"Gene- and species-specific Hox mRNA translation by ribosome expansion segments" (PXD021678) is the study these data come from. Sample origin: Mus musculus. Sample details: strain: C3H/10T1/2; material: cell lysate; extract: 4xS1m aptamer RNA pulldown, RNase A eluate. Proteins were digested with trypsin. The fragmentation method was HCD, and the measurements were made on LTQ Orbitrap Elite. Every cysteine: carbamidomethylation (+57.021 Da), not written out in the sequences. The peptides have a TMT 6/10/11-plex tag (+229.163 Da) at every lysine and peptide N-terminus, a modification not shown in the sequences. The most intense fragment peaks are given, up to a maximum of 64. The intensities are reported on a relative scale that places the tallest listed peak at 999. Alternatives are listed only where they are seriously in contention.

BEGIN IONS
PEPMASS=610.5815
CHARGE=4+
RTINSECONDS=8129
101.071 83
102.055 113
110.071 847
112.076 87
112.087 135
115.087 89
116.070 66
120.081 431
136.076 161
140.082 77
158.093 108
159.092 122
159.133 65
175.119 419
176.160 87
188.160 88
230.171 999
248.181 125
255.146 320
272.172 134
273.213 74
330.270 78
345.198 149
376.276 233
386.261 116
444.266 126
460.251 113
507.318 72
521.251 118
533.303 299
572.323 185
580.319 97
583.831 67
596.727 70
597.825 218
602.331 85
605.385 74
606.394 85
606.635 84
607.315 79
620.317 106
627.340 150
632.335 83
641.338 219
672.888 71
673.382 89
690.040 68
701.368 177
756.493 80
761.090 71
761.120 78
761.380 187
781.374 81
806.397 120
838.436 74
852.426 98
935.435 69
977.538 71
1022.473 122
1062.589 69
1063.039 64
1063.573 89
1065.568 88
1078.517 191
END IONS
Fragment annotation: 175.119 (y1 +R) | 272.172 (y2 +P) | 460.251 (y4 +ST) | 607.315 (y5 +F) | 852.426 (y8 +ASS) | 1078.517 (y10 +PE) | 580.319 (y13(3+) +FRK) | 345.198 (b1 +D) | 444.266 (b2 +V) | 572.323 (b3 +Q) | 701.368 (b4 +E) | 158.093 (y1-17) | 255.146 (y2-17) | 672.888 (b7-17(2+)) | 101.071 (immonium Q) | 102.055 (immonium E) | 112.087 (immonium R-17) | 120.081 (immonium F) | 230.171 (whole tag)
ID: DVQEFRKPEASSFSTPR (prob. 99%)
Modifications: only the fixed ones
Molecular formula: C102[13C]8H173N27[15N]2O33
Monoisotopic mass: 2438.2960 Da
Precursor error: +0.4 ppm
Matched intensity: 42%
Bond coverage: 10 of 16
Protein: Ribosomal L1 domain-containing protein 1 (Rsl1d1, Q8BVY0)
Location: 415-431
Precursor neutral mass: 2438.297 Da
Residues whose order the peaks leave open: F5-K7, P8-E9, A10-S12, S14-T15